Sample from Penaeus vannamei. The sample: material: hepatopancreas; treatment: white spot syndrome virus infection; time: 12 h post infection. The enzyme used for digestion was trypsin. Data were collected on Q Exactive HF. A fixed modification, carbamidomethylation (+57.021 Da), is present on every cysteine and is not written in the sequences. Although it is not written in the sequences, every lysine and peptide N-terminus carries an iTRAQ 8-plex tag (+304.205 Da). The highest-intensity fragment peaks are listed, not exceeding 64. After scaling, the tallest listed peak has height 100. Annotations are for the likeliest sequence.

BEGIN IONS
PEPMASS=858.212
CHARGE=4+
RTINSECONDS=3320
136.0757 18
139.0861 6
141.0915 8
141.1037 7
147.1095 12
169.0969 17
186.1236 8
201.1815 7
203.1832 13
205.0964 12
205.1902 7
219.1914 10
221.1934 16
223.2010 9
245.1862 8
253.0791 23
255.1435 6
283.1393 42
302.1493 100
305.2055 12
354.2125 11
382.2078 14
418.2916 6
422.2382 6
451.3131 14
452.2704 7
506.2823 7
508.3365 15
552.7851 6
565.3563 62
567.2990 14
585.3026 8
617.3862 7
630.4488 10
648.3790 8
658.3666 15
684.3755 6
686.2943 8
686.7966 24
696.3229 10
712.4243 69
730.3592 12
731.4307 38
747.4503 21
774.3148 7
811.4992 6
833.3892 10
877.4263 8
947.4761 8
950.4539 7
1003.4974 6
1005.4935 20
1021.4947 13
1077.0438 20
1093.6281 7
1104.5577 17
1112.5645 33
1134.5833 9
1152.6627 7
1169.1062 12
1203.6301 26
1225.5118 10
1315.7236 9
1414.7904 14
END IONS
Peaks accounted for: 136.0757 Imm-Y; 283.1393 int(PAN); 382.2078 int(PANV); 451.3131 y1; 452.2704 b1; 508.3365 y2; 565.3563 y3; 567.2990 b2; 712.4243 y4; 730.3592 b3; 811.4992 y5; 877.4263 b4; 947.4761 b14-NH3++; 1003.4974 b15-H2O++; 1005.4935 b5; 1077.0438 b16++; 1093.6281 y8; 1104.5577 b6; 1112.5645 b17++; 1169.1062 b18++; 1203.6301 b7
Rank 1: FDYFQVVPLDGHSTLEALPANVFGGK, 99%
Modified residues: only the fixed ones
Formula: C146[13C]14H241N37[15N]2O44
Bonds covered: 15 of 25
Taxon: Penaeus vannamei
Stretches of unproven order: P8-E16, P19-N21